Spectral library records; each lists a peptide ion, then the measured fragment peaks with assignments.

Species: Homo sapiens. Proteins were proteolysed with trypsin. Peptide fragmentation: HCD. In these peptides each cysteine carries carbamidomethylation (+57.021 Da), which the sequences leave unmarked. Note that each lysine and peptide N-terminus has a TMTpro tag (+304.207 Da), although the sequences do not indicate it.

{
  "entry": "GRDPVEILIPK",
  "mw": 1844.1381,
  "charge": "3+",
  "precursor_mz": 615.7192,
  "ions": [
  {"mz": 110.071, "intensity": 63},
  {"mz": 120.081, "intensity": 186},
  {"mz": 230.171, "intensity": 74},
  {"mz": 274.690, "intensity": 121, "ion": "y(2) 2+"},
  {"mz": 305.215, "intensity": 75, "ion": "tag ion"},
  {"mz": 317.186, "intensity": 146, "ion": "b(3) 2+"},
  {"mz": 387.237, "intensity": 73},
  {"mz": 388.288, "intensity": 56},
  {"mz": 391.246, "intensity": 56},
  {"mz": 392.249, "intensity": 68},
  {"mz": 451.321, "intensity": 302, "ion": "y(1)"},
  {"mz": 465.770, "intensity": 68},
  {"mz": 479.768, "intensity": 432, "ion": "b(6) 2+"},
  {"mz": 522.312, "intensity": 116},
  {"mz": 535.816, "intensity": 65},
  {"mz": 536.309, "intensity": 382, "ion": "b(7) 2+"},
  {"mz": 548.373, "intensity": 999, "ion": "y(2)"},
  {"mz": 550.388, "intensity": 131},
  {"mz": 566.325, "intensity": 87},
  {"mz": 578.854, "intensity": 151},
  {"mz": 592.851, "intensity": 545, "ion": "b(8) 2+"},
  {"mz": 633.364, "intensity": 106, "ion": "b(3)"},
  {"mz": 649.393, "intensity": 149, "ion": "b(9) 2+"},
  {"mz": 661.458, "intensity": 83, "ion": "y(3)"},
  {"mz": 686.349, "intensity": 127},
  {"mz": 713.393, "intensity": 103, "ion": "b(4)-NH3"},
  {"mz": 736.379, "intensity": 59},
  {"mz": 785.418, "intensity": 104},
  {"mz": 842.510, "intensity": 77},
  {"mz": 843.009, "intensity": 97},
  {"mz": 845.014, "intensity": 92},
  {"mz": 941.500, "intensity": 103, "ion": "b(6)-NH3"},
  {"mz": 958.528, "intensity": 176, "ion": "b(6)"},
  {"mz": 1071.612, "intensity": 142, "ion": "b(7)"},
  {"mz": 1156.700, "intensity": 156, "ion": "a(8)"},
  {"mz": 1184.697, "intensity": 274, "ion": "b(8)"},
  {"mz": 1269.784, "intensity": 317, "ion": "a(9)"},
  {"mz": 1297.778, "intensity": 193, "ion": "b(9)"},
  {"mz": 1524.869, "intensity": 56},
  {"mz": 1534.903, "intensity": 58}
]
}
Assignment confidence: 99%

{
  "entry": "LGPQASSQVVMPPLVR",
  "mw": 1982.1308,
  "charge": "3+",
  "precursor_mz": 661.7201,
  "ions": [
  {"mz": 110.071, "intensity": 137},
  {"mz": 115.087, "intensity": 131},
  {"mz": 136.075, "intensity": 113},
  {"mz": 159.076, "intensity": 108, "ion": "internal AS"},
  {"mz": 175.119, "intensity": 371, "ion": "y(1)"},
  {"mz": 216.098, "intensity": 190, "ion": "internal SQ"},
  {"mz": 226.118, "intensity": 201, "ion": "internal PQ"},
  {"mz": 291.192, "intensity": 129, "ion": "y(5) 2+"},
  {"mz": 295.204, "intensity": 419},
  {"mz": 305.215, "intensity": 156, "ion": "tag ion"},
  {"mz": 350.720, "intensity": 628},
  {"mz": 386.238, "intensity": 427},
  {"mz": 390.304, "intensity": 125, "ion": "a(1)"},
  {"mz": 404.284, "intensity": 115},
  {"mz": 418.299, "intensity": 547, "ion": "b(1)"},
  {"mz": 451.321, "intensity": 433},
  {"mz": 475.321, "intensity": 999, "ion": "b(2)"},
  {"mz": 484.323, "intensity": 145, "ion": "y(4)"},
  {"mz": 503.352, "intensity": 203},
  {"mz": 517.368, "intensity": 162},
  {"mz": 521.343, "intensity": 117},
  {"mz": 563.300, "intensity": 182},
  {"mz": 564.349, "intensity": 265, "ion": "y(5)-NH3"},
  {"mz": 564.405, "intensity": 172},
  {"mz": 581.376, "intensity": 964, "ion": "y(5)"},
  {"mz": 600.405, "intensity": 144},
  {"mz": 616.437, "intensity": 371},
  {"mz": 618.416, "intensity": 302},
  {"mz": 700.431, "intensity": 584, "ion": "b(4)"},
  {"mz": 712.416, "intensity": 531, "ion": "y(6)"},
  {"mz": 729.520, "intensity": 212},
  {"mz": 771.468, "intensity": 314, "ion": "b(5)"},
  {"mz": 776.351, "intensity": 126},
  {"mz": 811.484, "intensity": 869, "ion": "y(7)"},
  {"mz": 858.501, "intensity": 149, "ion": "b(6)"},
  {"mz": 910.552, "intensity": 278, "ion": "y(8)"},
  {"mz": 911.556, "intensity": 311, "ion": "y(8) isotope"},
  {"mz": 927.522, "intensity": 112, "ion": "b(7)-H2O"},
  {"mz": 994.421, "intensity": 120},
  {"mz": 1039.614, "intensity": 134}
]
}
Assignment confidence: 99%

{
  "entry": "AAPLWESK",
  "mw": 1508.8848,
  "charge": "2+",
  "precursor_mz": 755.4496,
  "ions": [
  {"mz": 110.071, "intensity": 51},
  {"mz": 159.091, "intensity": 103, "ion": "Imm-W"},
  {"mz": 183.149, "intensity": 79, "ion": "internal PL-CO"},
  {"mz": 211.144, "intensity": 92, "ion": "internal PL"},
  {"mz": 230.171, "intensity": 204},
  {"mz": 232.177, "intensity": 76},
  {"mz": 233.180, "intensity": 163},
  {"mz": 305.215, "intensity": 275, "ion": "tag ion"},
  {"mz": 348.257, "intensity": 263, "ion": "a(1)"},
  {"mz": 376.252, "intensity": 998, "ion": "b(1)"},
  {"mz": 388.288, "intensity": 63},
  {"mz": 397.224, "intensity": 59, "ion": "internal PLW"},
  {"mz": 419.295, "intensity": 167, "ion": "a(2)"},
  {"mz": 447.289, "intensity": 999, "ion": "b(2)"},
  {"mz": 451.320, "intensity": 271, "ion": "y(1)"},
  {"mz": 526.265, "intensity": 96, "ion": "internal PLWE"},
  {"mz": 538.352, "intensity": 531, "ion": "y(2)"},
  {"mz": 544.341, "intensity": 106, "ion": "b(3)"},
  {"mz": 629.431, "intensity": 175, "ion": "a(4)"},
  {"mz": 649.384, "intensity": 60, "ion": "y(3)-H2O"},
  {"mz": 657.426, "intensity": 368, "ion": "b(4)"},
  {"mz": 667.394, "intensity": 373, "ion": "y(3)"},
  {"mz": 815.508, "intensity": 123, "ion": "a(5)"},
  {"mz": 843.503, "intensity": 183, "ion": "b(5)"},
  {"mz": 853.473, "intensity": 444, "ion": "y(4)"},
  {"mz": 902.471, "intensity": 110},
  {"mz": 903.472, "intensity": 129},
  {"mz": 966.557, "intensity": 99, "ion": "y(5)"},
  {"mz": 972.546, "intensity": 208, "ion": "b(6)"},
  {"mz": 974.512, "intensity": 70},
  {"mz": 1059.579, "intensity": 59, "ion": "b(7)"},
  {"mz": 1063.610, "intensity": 730, "ion": "y(6)"},
  {"mz": 1134.647, "intensity": 226, "ion": "y(7)"},
  {"mz": 1205.684, "intensity": 80},
  {"mz": 1347.766, "intensity": 102},
  {"mz": 1348.760, "intensity": 399},
  {"mz": 1349.757, "intensity": 528},
  {"mz": 1352.764, "intensity": 155},
  {"mz": 1354.774, "intensity": 172},
  {"mz": 1355.772, "intensity": 181}
]
}
Assignment confidence: 99%

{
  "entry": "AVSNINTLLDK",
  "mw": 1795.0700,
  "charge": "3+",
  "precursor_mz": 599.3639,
  "ions": [
  {"mz": 110.071, "intensity": 173},
  {"mz": 120.081, "intensity": 165},
  {"mz": 136.075, "intensity": 191},
  {"mz": 159.091, "intensity": 53},
  {"mz": 175.119, "intensity": 67},
  {"mz": 183.113, "intensity": 100},
  {"mz": 183.149, "intensity": 156},
  {"mz": 187.144, "intensity": 53},
  {"mz": 198.088, "intensity": 56},
  {"mz": 211.144, "intensity": 144},
  {"mz": 216.098, "intensity": 60},
  {"mz": 230.171, "intensity": 73},
  {"mz": 305.215, "intensity": 152, "ion": "tag ion"},
  {"mz": 376.253, "intensity": 69, "ion": "b(1)"},
  {"mz": 393.249, "intensity": 115},
  {"mz": 404.285, "intensity": 307},
  {"mz": 408.260, "intensity": 78},
  {"mz": 418.299, "intensity": 98},
  {"mz": 436.256, "intensity": 327},
  {"mz": 451.321, "intensity": 316, "ion": "y(1)"},
  {"mz": 452.283, "intensity": 45},
  {"mz": 475.321, "intensity": 127, "ion": "b(2)"},
  {"mz": 493.783, "intensity": 89},
  {"mz": 530.327, "intensity": 112},
  {"mz": 535.361, "intensity": 77},
  {"mz": 548.338, "intensity": 55, "ion": "y(2)-H2O"},
  {"mz": 562.354, "intensity": 80, "ion": "b(3)"},
  {"mz": 566.347, "intensity": 246, "ion": "y(2)"},
  {"mz": 571.319, "intensity": 80},
  {"mz": 581.361, "intensity": 64},
  {"mz": 590.363, "intensity": 204},
  {"mz": 649.401, "intensity": 54},
  {"mz": 658.382, "intensity": 100, "ion": "b(4)-H2O"},
  {"mz": 659.385, "intensity": 675},
  {"mz": 676.395, "intensity": 509, "ion": "b(4)"},
  {"mz": 677.396, "intensity": 999},
  {"mz": 679.431, "intensity": 212, "ion": "y(3)"},
  {"mz": 789.479, "intensity": 155, "ion": "b(5)"},
  {"mz": 859.537, "intensity": 68},
  {"mz": 887.533, "intensity": 253}
]
}
Assignment confidence: 99%